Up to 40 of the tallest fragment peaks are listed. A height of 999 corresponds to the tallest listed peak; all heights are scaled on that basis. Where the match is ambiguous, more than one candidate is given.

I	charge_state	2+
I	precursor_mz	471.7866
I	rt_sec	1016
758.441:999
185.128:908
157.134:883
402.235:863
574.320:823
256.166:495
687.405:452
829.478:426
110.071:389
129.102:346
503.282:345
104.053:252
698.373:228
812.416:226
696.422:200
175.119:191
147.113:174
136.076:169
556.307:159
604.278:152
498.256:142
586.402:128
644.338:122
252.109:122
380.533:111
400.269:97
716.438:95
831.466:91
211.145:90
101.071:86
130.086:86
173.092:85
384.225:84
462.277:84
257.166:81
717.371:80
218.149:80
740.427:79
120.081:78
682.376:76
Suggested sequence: LAALATPSAK (99%)
Molecular formula: C42H75N11O13; Calculated mass: 941.5546 Da; Error: +4.3 ppm; Backbone bonds with an ion: 8 of 9; Peptide ends: one end was not made by the enzyme; Order taken from the database: P7-S8
Fragment annotation:
147.113: y1
218.149: y2
402.235: y4
503.282: y5
574.320: y6
687.405: y7
758.441: y8
829.478: y9
185.128: b2
256.166: b3
129.102: y1-H2O
130.086: y1-NH3
384.225: y4-H2O
556.307: y6-H2O
740.427: y8-H2O
157.134: a2
173.092: AT internal

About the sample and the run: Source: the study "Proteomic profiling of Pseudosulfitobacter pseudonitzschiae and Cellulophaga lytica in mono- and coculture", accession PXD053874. Species in the dataset: Cellulophaga lytica and Pseudosulfitobacter pseudonitzschiae. Sample details: material: cells from agar colonies; medium: RMAR agar (1.2% agar). Enzyme used for proteolysis: trypsin. Fragmentation by HCD; spectra measured on Orbitrap Exploris 480.